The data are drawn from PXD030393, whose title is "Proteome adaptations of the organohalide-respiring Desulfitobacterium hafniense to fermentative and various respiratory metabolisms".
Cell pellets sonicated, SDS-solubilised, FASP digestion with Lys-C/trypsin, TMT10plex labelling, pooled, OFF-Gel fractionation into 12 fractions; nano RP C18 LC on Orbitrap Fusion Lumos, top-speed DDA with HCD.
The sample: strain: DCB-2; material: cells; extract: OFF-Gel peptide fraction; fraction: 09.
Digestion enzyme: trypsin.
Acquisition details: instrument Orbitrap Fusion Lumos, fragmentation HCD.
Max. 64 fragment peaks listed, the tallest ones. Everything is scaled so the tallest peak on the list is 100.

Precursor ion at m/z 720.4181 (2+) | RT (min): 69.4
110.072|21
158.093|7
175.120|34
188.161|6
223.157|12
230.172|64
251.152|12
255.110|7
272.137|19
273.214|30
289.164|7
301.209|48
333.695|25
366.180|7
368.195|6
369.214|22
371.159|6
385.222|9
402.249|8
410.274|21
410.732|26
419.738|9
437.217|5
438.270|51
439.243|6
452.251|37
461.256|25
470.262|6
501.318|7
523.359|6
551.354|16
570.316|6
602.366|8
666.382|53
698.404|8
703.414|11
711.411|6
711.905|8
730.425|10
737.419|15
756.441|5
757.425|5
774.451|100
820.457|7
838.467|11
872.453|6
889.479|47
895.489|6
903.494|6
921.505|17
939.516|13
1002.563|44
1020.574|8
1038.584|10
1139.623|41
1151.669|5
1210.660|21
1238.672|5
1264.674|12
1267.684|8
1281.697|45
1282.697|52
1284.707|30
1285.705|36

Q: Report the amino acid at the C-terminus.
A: Arginine (R).

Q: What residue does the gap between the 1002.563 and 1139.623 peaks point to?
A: Gap: 137.060 | Match: histidine (H) | Residue mass: 137.059

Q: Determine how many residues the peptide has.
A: A total of 11 residues.

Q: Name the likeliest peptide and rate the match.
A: (+229.16)-AHLDATTVLNR
How sure: confident

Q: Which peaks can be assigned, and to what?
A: 110.072 is H immonium, 158.093 is y1-NH3, 175.120 is y1, 223.157 is internal-HL-CO, 230.172 is cleaved tag, 251.152 is internal-HL, 272.137 is y2-NH3, 273.214 is a1, 289.164 is y2, 301.209 is b1, 366.180 is internal-HLD, 369.214 is b5²⁺, 385.222 is y3-NH3, 402.249 is y3, 410.274 is a2, 410.732 is b6-H2O²⁺, 419.738 is b6²⁺, 437.217 is internal-HLDA, 438.270 is b2, 461.256 is b7-H2O²⁺, 470.262 is b7²⁺, 501.318 is y4, 523.359 is a3, 551.354 is b3, 570.316 is y10²⁺, 602.366 is y5, 666.382 is b4, 703.414 is y6, 711.411 is p-H2O²⁺, 711.905 is p-NH3²⁺, 737.419 is b5, 756.441 is y7-H2O, 757.425 is y7-NH3, 774.451 is y7, 820.457 is b6-H2O, 838.467 is b6, 872.453 is y8-NH3, 889.479 is y8, 921.505 is b7-H2O, 939.516 is b7, 1002.563 is y9, 1020.574 is b8-H2O, 1038.584 is b8, 1139.623 is y10, 1151.669 is b9

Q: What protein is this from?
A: ATP synthase subunit beta (atpD, B8FZ34), residues 317 to 327.

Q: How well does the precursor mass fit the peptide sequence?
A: Error +8.4 ppm vs. calculated m/z 720.4120.

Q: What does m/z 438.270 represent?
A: For m/z 438.270, the assignment is b2: the first 2 residues (AH), charge 1+.